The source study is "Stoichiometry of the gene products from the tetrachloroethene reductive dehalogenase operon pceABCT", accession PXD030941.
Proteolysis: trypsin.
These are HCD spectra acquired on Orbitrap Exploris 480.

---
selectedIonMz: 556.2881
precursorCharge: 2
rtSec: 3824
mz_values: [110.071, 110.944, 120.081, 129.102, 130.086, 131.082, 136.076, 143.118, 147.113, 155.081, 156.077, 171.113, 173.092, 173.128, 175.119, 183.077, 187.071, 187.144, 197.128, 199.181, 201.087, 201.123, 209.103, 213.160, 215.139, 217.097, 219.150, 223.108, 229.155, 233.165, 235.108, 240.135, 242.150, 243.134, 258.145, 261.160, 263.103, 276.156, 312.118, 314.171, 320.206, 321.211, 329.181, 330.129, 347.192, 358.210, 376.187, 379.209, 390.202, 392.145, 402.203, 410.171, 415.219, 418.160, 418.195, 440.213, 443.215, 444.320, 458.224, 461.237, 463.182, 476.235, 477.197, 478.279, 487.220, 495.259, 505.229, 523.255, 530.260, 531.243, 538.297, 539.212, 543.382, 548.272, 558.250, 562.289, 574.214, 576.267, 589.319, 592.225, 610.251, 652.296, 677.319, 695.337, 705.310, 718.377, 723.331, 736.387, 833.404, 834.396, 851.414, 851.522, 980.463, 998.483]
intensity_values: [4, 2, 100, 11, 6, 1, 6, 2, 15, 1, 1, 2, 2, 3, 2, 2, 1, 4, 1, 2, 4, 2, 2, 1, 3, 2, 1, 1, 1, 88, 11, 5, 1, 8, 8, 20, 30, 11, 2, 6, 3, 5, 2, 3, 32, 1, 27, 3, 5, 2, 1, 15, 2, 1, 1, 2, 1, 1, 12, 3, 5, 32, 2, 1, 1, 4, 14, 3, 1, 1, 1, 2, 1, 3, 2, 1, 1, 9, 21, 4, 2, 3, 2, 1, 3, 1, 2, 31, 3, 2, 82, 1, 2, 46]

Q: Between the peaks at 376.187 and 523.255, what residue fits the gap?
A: A gap of 147.068 fits phenylalanine (F), residue mass 147.068.

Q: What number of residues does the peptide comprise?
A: Peptide length = 9 residues.

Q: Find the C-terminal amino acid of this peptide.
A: The residue is lysine (K).

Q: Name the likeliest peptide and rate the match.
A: IFDFIEAEK 0.99

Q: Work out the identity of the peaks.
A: 120.081 is immonium F, 129.102 is y1-H2O, 130.086 is y1-NH3, 147.113 is y1, 173.092 is int(EA-CO), 183.077 is int(EA-H2O), 201.087 is int(EA), 215.139 is int(IE-CO), 233.165 is a2, 235.108 is int(FD-CO), 243.134 is int(IE), 258.145 is y2-H2O, 261.160 is b2, 263.103 is int(FD), 276.156 is y2, 312.118 is int(EAE-H2O), 314.171 is int(IEA), 329.181 is y3-H2O, 330.129 is int(EAE), 347.192 is y3, 376.187 is b3, 390.202 is int(FIE), 410.171 is int(FDF), 443.215 is int(IEAE), 458.224 is y4-H2O, 461.237 is int(FIEA), 476.235 is y4, 495.259 is a4, 505.229 is int(DFIE), 523.255 is b4, 589.319 is y5, 718.377 is y6-H2O, 736.387 is y6, 833.404 is y7-H2O, 834.396 is y7-NH3, 851.414 is y7, 980.463 is y8-H2O, 998.483 is y8

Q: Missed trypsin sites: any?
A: No missed sites.

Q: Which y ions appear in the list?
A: y1, y2, y3, y4, y5, y6, y7 and y8.